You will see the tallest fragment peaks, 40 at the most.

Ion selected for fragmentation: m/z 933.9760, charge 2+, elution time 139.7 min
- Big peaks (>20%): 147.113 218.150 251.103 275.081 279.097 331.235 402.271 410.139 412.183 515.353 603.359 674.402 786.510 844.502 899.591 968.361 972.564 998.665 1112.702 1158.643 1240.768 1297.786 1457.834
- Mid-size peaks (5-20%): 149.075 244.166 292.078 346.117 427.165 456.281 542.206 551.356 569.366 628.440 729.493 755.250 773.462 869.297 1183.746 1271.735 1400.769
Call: YDMC[Carbamidomethyl]GGANVIGTLLAIAK
Reliability: very high
Chemical formula: C81H135N21O25S2
Precursor error: -0.3 ppm
Protein's organism: Bdellovibrio bacteriovorus
Observed mass: 1865.937 Da
Assigned peaks: 786.51 -> y8; 899.59 -> y9; 279.10 -> b2; 1297.79 -> y14; 402.27 -> y4; 1112.70 -> y11; 218.15 -> y2; 998.67 -> y10; 515.35 -> y5; 331.24 -> y3; 1457.83 -> y15; 1240.77 -> y13; 275.08 -> internal C[Carbamidomethyl]GG; 147.11 -> y1; 251.10 -> a2; 410.14 -> b3; 968.36 -> b9; 1183.75 -> y12; 628.44 -> y6; 292.08 -> internal MC[Carbamidomethyl]; 346.12 -> internal C[Carbamidomethyl]GGA; 729.49 -> y7; 869.30 -> b8; 755.25 -> b7
Another precursor seems to contribute: ALPNAELWQAVAPFLAR (2+), giving 603.36 -> y5; 674.40 -> y6; 844.50 -> y8; 972.56 -> y9; 1158.64 -> y10; 1271.74 -> y11; 1400.77 -> y12

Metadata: Experimental condition: organism: Bdellovibrio bacteriovorus; material: cells; extract: whole cell extract; method: Q Exactive, HCD, 120 min gradient. The protease used was trypsin. Fragmentation = HCD.